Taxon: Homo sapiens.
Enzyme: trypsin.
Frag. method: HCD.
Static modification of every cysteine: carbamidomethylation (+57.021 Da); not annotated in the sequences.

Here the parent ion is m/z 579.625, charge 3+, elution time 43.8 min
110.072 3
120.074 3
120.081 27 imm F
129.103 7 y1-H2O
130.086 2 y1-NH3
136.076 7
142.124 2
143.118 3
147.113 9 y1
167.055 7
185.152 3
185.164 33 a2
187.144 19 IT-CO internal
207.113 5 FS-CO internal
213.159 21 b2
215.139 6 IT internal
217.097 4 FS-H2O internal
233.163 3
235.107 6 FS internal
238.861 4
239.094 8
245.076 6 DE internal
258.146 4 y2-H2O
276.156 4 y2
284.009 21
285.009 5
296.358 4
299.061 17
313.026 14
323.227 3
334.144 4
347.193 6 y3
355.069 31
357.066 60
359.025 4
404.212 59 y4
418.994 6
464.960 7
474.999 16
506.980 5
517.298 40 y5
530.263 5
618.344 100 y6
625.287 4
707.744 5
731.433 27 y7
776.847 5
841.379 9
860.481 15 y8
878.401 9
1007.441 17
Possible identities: {"VLFSADEDEITIGAEK": "99%"}
Molecular formula: C76H121N17O29
Theoretical neutral mass: 1735.8516 Da
Intensity explained: 58%
Precursor neutral mass: 1735.853 Da